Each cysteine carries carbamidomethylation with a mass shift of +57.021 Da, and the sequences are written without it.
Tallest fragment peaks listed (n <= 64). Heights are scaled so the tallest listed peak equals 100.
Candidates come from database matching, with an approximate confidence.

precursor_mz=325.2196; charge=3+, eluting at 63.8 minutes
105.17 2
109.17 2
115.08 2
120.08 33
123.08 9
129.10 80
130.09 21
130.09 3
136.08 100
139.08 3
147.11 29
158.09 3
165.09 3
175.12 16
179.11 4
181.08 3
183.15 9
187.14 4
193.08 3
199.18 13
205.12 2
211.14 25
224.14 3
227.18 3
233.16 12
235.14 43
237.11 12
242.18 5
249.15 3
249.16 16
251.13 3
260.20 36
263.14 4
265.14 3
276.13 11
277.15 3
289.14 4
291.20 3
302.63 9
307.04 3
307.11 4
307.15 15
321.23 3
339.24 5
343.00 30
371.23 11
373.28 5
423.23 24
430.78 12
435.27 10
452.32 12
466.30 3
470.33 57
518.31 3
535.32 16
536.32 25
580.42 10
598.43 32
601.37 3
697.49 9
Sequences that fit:
#1 IYVKPLLK, probability 99%
Chemical formula: C49H84N10O10
Intensity explained: 52%
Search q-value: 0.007
Ion assignments:
105.17 2 n/a
109.17 2 n/a
115.08 2 n/a
120.08 33 n/a
123.08 9 n/a
129.10 80 y1-H2O
130.09 21 y1-NH3
130.09 3 n/a
136.08 100 immonium Y
139.08 3 n/a
147.11 29 y1
158.09 3 n/a
165.09 3 n/a
175.12 16 n/a
179.11 4 n/a
181.08 3 n/a
183.15 9 n/a
187.14 4 y3²⁺
193.08 3 n/a
199.18 13 n/a
205.12 2 n/a
211.14 25 n/a
224.14 3 n/a
227.18 3 n/a
233.16 12 n/a
235.14 43 n/a
237.11 12 n/a
242.18 5 y2-H2O
249.15 3 n/a
249.16 16 a2
251.13 3 n/a
260.20 36 y2
263.14 4 n/a
265.14 3 n/a
276.13 11 n/a
277.15 3 b2
289.14 4 n/a
291.20 3 y5-NH3²⁺
302.63 9 n/a
307.04 3 n/a
307.11 4 n/a
307.15 15 n/a
321.23 3 n/a
339.24 5 int(KPL)
343.00 30 n/a
371.23 11 n/a
373.28 5 y3
423.23 24 n/a
430.78 12 y7²⁺
435.27 10 n/a
452.32 12 y4-H2O
466.30 3 n/a
470.33 57 y4
518.31 3 n/a
535.32 16 n/a
536.32 25 n/a
580.42 10 n/a
598.43 32 y5
601.37 3 b5
697.49 9 y6

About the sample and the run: Digestion enzyme: trypsin. Note that the instrument was Q Exactive HF.